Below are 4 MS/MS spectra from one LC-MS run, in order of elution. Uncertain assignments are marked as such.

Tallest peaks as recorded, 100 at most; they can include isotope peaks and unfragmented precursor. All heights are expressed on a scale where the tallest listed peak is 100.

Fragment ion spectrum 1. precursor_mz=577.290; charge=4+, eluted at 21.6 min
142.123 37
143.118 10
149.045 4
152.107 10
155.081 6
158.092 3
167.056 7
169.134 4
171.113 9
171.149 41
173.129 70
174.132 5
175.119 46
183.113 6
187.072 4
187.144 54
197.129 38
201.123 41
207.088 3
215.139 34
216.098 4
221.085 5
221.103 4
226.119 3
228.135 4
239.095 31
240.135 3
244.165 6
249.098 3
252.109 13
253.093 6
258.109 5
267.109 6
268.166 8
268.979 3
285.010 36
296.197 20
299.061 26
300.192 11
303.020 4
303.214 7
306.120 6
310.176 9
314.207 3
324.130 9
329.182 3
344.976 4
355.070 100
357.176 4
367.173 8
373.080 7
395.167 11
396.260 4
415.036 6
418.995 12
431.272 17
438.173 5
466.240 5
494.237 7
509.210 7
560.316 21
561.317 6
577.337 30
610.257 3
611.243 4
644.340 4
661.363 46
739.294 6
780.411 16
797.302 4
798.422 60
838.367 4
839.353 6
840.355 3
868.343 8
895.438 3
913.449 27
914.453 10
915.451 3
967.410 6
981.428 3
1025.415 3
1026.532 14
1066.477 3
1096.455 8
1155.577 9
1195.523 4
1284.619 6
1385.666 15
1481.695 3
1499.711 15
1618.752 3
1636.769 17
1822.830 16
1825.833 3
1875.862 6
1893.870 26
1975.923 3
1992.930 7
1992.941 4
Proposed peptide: ITVVAGEHNTEEIDHTEQKR
Match confidence: 99%
Matched intensity: 60%
Interpreted peaks:
  143.12 int VA-CO
  158.09 y1-NH3
  171.11 int VA
  173.13 int TV-CO
  174.13 int TV-CO isotope
  175.12 y1
  183.11 int TV-H2O
  187.07 int GE
  187.14 a2
  197.13 b2-H2O
  201.12 int TV
  215.14 b2
  216.10 int NT
  228.14 int VAG
  249.10 int EH-H2O
  252.11 int HN
  253.09 int DH
  258.11 int EQ
  267.11 int EH
  296.20 b3-H2O
  300.19 int TVV
  303.21 y2
  306.12 int GEH-H2O
  314.21 b3
  324.13 int GEH
  357.18 int VAGE
  395.17 int AGEH
  431.27 y3
  438.17 int GEHN
  560.32 y4
  561.32 y4 isotope
  644.34 y5-NH3
  661.36 y5
  780.41 y6-H2O
  798.42 y6
  895.44 y7-H2O
  913.45 y7
  914.45 y7 isotope
  915.45 y7 2nd isotope
  1026.53 y8
  1155.58 y9
  1284.62 y10
  1385.67 y11
  1481.70 y12-H2O
  1499.71 y12
  1618.75 y13-H2O
  1636.77 y13
  1822.83 y15
  1875.86 b17
  1893.87 y16
  1975.92 y17-NH3
  1992.94 y17

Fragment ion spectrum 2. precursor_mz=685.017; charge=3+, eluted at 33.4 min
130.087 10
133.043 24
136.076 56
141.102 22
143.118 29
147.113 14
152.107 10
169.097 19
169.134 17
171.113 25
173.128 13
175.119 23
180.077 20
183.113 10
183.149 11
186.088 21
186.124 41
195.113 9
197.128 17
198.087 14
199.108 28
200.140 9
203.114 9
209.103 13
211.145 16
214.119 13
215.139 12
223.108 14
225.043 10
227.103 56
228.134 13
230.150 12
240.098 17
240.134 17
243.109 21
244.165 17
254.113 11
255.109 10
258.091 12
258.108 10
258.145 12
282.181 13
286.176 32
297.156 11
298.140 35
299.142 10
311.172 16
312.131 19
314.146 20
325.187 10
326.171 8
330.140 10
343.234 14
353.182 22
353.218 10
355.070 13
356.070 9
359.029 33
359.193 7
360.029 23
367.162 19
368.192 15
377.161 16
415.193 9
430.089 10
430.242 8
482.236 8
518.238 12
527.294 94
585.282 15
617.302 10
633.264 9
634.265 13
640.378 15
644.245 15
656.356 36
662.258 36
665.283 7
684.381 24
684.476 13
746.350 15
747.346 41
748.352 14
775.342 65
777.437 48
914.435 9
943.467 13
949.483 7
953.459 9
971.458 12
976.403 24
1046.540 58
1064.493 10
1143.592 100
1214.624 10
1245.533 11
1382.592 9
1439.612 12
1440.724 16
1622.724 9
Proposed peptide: VAGGQSIPEAPPGDHLPGPTR
Match confidence: 90%
Matched intensity: 33%
Interpreted peaks:
  143.12 a2
  171.11 b2
  175.12 y1
  186.09 int AGG
  200.14 a3
  228.13 b3
  243.11 int GGQ
  298.14 int PEA
  299.14 int PEA isotope
  314.15 int AGGQ
  330.14 int GGQS
  353.18 int PGPT
  367.16 int PPGD
  430.24 y4
  482.24 b6-H2O
  527.29 y5
  617.30 int PPGDHL
  640.38 y6
  777.44 y7
  949.48 y9
  1046.54 y10
  1143.59 y11
  1214.62 y12
  1440.72 y14

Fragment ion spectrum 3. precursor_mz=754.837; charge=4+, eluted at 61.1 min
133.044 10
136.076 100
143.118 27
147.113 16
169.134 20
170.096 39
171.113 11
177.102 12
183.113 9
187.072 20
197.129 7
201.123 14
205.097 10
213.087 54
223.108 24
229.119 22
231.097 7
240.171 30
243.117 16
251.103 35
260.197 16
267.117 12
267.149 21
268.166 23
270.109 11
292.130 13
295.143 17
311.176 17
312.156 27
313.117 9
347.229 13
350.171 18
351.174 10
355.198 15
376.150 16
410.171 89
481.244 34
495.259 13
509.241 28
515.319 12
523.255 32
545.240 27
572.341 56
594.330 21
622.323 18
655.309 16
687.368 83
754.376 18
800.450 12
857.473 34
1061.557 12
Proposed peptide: LDSYQYGEEVMYSC(+57.02)TEGFGIDGPASIK
Match confidence: 90%
Matched intensity: 34%
Interpreted peaks:
  133.04 imm C(cam)
  136.08 imm Y
  147.11 y1
  201.12 a2
  229.12 b2
  260.20 y2
  270.11 int DGP
  347.23 y3
  515.32 y5
  572.34 y6
  687.37 y7
  800.45 y8
  857.47 y9
  1061.56 y11

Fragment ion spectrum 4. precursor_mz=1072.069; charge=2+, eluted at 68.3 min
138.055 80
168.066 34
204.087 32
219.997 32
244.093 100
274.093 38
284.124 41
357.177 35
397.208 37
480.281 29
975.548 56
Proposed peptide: DQLEAAQEAVLPADIVFSVK
Match confidence: 60%
Next best: none of these [40%]
Interpreted peaks:
  244.09 b2
  284.12 int PAD
  357.18 b3
  397.21 int LPAD
  480.28 y4
  975.55 y9

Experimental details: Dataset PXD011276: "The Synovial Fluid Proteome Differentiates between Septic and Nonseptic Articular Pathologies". organism=Equus caballus. Synovial fluid treated with hyaluronidase, low-abundance proteins enriched with ProteoMiner beads, on-bead trypsin digestion with RapiGest; nano-LC C18 2 h gradient, Q Exactive HF positive DDA top12 HCD; Progenesis QI label-free quantification. Experimental condition: material: synovial fluid; health: osteoarthritis; extract: ProteoMiner low-abundance protein enrichment, on-bead tryptic digest. Proteins were cut into peptides with trypsin.